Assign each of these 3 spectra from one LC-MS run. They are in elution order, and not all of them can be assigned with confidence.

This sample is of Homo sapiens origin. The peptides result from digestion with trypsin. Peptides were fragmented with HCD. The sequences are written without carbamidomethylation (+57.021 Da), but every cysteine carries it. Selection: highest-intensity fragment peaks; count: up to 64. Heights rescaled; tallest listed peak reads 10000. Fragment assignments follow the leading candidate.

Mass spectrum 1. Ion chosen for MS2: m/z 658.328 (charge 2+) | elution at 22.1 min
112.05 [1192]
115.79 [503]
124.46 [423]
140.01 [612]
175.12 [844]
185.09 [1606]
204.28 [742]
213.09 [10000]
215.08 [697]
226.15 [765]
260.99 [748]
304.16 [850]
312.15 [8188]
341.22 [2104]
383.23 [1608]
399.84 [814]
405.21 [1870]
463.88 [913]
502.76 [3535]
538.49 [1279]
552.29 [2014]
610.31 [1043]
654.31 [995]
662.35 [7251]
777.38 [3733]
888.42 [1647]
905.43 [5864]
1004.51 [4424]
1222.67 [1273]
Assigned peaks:
- 175.12: y1
- 185.09: a2
- 213.09: b2
- 304.16: y2
- 312.15: b3
- 405.21: y3
- 502.76: y8^2
- 552.29: y9^2
- 654.31: b6
- 662.35: y5
- 777.38: y6
- 888.42: y7-NH3
- 905.43: y7
- 1004.51: y8
Likeliest peptide: PDVVQDKETER (confidence 0.99)
Source protein: RRP15-like protein (RRP15, Q9Y3B9)
Residues: 150-160

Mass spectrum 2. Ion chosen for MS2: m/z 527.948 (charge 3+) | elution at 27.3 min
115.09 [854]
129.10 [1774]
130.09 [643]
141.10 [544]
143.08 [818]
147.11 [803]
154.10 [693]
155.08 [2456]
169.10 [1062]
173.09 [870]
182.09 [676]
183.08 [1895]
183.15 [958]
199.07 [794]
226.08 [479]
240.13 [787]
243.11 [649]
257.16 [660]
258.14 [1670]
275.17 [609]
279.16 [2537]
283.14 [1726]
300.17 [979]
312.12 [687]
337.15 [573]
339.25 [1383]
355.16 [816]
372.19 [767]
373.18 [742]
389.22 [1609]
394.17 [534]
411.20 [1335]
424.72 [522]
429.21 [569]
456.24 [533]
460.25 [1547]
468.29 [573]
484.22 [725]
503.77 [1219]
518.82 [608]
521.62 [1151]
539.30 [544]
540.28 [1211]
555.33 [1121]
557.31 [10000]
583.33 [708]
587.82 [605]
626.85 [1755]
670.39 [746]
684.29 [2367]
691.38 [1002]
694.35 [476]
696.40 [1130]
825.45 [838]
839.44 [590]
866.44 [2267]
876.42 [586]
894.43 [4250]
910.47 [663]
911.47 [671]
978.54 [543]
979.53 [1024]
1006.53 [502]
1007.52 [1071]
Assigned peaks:
- 129.10: y1-H2O
- 130.09: y1-NH3
- 141.10: int. PA-CO
- 147.11: y1
- 169.10: int. PA
- 182.09: b2-H2O
- 183.08: b2-NH3
- 243.11: int. NQ
- 257.16: y2-H2O
- 258.14: y2-NH3
- 275.17: y2
- 279.16: y5^2
- 283.14: int. PAN
- 312.12: b3-NH3
- 372.19: y3-NH3
- 373.18: int. SER
- 389.22: y3
- 411.20: int. PANQ
- 460.25: y4
- 503.77: b9-H2O^2
- 518.82: y9^2
- 521.62: precursor-H2O^3
- 540.28: y5-NH3
- 557.31: y5
- 587.82: b11-H2O^2
- 626.85: y11^2
- 670.39: y6
- 684.29: b6-NH3
- 691.38: y12^2
- 894.43: b8-NH3
- 1006.53: b9-H2O
- 1007.52: b9-NH3
Likeliest peptide: QAESERPILPANQK via the M+1 peak (confidence 0.75) / Q(+0.98)AESERPILPANQK (confidence 0.15)
Source protein: Microprocessor complex subunit DGCR8 (DGCR8, Q8WYQ5)
Residues: 475-488

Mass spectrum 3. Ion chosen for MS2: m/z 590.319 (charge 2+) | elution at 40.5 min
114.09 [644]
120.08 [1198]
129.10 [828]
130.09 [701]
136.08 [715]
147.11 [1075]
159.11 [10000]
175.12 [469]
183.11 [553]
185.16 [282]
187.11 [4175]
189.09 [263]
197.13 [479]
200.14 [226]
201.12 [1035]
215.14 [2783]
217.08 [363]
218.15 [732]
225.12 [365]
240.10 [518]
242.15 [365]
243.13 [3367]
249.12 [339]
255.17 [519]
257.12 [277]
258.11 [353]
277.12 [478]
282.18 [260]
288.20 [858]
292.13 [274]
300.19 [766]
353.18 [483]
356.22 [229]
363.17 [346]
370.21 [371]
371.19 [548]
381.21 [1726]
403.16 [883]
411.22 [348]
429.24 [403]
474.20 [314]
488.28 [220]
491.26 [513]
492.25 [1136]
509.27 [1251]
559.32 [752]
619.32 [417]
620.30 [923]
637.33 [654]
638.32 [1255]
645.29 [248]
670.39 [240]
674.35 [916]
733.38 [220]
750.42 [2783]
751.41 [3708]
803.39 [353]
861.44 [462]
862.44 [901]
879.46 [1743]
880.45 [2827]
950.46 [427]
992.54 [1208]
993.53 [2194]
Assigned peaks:
- 129.10: y1-H2O
- 130.09: y1-NH3
- 136.08: imm Y
- 147.11: y1
- 159.11: a2
- 187.11: b2
- 200.14: y2-H2O
- 201.12: y2-NH3
- 215.14: int. IE-CO
- 218.15: y2
- 225.12: int. IE-H2O
- 242.15: int. LQ
- 243.13: int. IE
- 257.12: int. QQ
- 282.18: b3-H2O
- 292.13: int. QY
- 300.19: b3
- 353.18: int. ELQ-H2O
- 356.22: int. IEL
- 363.17: int. QYA
- 370.21: int. LQQ
- 371.19: int. ELQ
- 381.21: y3
- 411.22: b4-H2O
- 429.24: b4
- 491.26: y4-H2O
- 492.25: y4-NH3
- 509.27: y4
- 620.30: y5-NH3
- 637.33: y5
- 750.42: y6
- 861.44: y7-H2O
- 862.44: y7-NH3
- 879.46: y7
- 992.54: y8
Likeliest peptide: SVIELQQYAK via the M+1 peak (confidence 0.80) / SVIELQ(+0.98)QYAK (confidence 0.10)
Source protein: Microprocessor complex subunit DGCR8 (DGCR8, Q8WYQ5)
Residues: 714-723